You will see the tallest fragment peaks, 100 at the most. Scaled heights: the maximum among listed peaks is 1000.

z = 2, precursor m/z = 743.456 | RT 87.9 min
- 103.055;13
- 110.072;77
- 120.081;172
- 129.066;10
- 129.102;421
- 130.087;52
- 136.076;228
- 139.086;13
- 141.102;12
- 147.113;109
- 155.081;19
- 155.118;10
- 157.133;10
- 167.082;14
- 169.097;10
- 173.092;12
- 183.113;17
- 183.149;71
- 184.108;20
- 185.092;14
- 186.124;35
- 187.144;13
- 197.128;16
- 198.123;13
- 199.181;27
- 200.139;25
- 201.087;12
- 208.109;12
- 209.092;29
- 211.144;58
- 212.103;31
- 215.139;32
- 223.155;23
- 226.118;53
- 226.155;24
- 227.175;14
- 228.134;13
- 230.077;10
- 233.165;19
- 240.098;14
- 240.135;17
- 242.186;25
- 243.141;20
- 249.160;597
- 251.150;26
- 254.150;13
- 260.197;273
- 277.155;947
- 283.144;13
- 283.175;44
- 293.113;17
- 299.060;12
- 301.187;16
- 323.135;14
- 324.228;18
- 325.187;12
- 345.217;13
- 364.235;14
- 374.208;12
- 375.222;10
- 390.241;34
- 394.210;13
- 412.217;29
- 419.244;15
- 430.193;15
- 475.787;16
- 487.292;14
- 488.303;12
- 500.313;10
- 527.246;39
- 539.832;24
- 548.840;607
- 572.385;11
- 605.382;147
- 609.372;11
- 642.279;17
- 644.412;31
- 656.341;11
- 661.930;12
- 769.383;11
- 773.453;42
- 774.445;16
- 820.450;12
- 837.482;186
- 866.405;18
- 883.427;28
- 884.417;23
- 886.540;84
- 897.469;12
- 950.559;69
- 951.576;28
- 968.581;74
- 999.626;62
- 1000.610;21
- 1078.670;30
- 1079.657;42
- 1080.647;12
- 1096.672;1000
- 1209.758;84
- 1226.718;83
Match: YLIPLLERLDLK (0.99)
Chemical formula: C71H120N16O18
Measured neutral mass: 1484.897 Da
Order not fixed by the main ion series: none
Peaks accounted for: y9 1096.672 | b2 277.155 | y9^2 548.840 | a2 249.160 | y1-H2O 129.102 | y2 260.197 | imm Y 136.076 | y10^2 605.382 | y1 147.113 | y10 1209.758 | y7 886.540 | b10 1226.718 | int(IP-CO) 183.149 | y8 999.626 | int(IP) 211.144 | y1-NH3 130.087 | y6 773.453 | y9-NH3 1079.657 | b3 390.241 | y5 644.412 | y9-H2O 1078.670 | int(LI-CO) 199.181 | y2-H2O 242.186 | y9-H2O^2 539.832 | int(LIP) 324.228 | int(LI) 227.175 | b4 487.292 | y4 488.303 | y11^2 661.930 | int(PLLER) 609.372 | y8^2 500.313 | y3 375.222

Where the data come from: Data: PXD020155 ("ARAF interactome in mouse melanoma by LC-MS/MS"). Organism: Mus musculus. The study asks which proteins bind ARAF in NRAS-mutated mouse melanoma cells. Endogenous ARAF was immunoprecipitated from ARAF-only cells (BRAF and CRAF double knockout, 5 replicates) and from control cells with shRNA knockdown of ARAF (4 replicates). The immune complexes were compared by label-free quantitative LC-MS/MS. Conditions of this sample: strain: NRAS-mutated mouse melanoma cells; material: cultured melanoma cells; medium: HAM F-12 with 10% fetal bovine serum; extract: anti-ARAF immunoprecipitation, on-bead tryptic digest. Digested with trypsin. Measured on Q Exactive HF-X (HCD).